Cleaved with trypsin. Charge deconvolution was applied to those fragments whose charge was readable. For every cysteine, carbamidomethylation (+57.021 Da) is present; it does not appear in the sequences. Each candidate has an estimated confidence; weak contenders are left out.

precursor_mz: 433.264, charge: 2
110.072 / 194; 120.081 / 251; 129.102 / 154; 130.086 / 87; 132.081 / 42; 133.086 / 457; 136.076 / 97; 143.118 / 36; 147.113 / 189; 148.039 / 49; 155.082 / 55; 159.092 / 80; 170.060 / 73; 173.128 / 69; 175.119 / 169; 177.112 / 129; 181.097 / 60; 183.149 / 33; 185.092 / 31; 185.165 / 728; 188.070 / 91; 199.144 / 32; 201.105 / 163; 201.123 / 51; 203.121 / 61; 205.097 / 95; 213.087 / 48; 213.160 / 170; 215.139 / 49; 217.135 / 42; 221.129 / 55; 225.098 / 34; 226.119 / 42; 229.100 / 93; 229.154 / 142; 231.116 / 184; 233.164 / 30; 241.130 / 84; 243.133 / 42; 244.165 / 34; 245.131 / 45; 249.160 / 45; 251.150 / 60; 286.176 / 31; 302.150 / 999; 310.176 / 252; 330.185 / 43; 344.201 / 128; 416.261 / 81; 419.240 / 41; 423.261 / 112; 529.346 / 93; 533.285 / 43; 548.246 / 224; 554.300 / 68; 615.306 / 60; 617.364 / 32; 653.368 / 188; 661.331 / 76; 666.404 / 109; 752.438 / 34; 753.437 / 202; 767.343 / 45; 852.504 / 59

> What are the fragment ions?
147.113 y1 +K
310.176 y2 +Y
423.261 y3 +L
554.300 y4 +M
653.368 y5 +V
752.438 y6 +V
213.160 b2 +LV
129.102 y1-18
130.086 y1-17
185.165 a2
330.185 int. VVM
344.201 int. VML
136.076 immonium Y

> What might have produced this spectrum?
- LVVMLYK - 99%

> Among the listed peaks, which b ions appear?
b2.

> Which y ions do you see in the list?
y1, y2, y3, y4, y5 and y6.

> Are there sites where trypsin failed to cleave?
Count: 0.

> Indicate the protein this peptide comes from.
Protein krasavietz (LOC118277949, A0A9R0EQT0, Spodoptera frugiperda), residues 363 to 369; it is shared, with other genes numbering 2.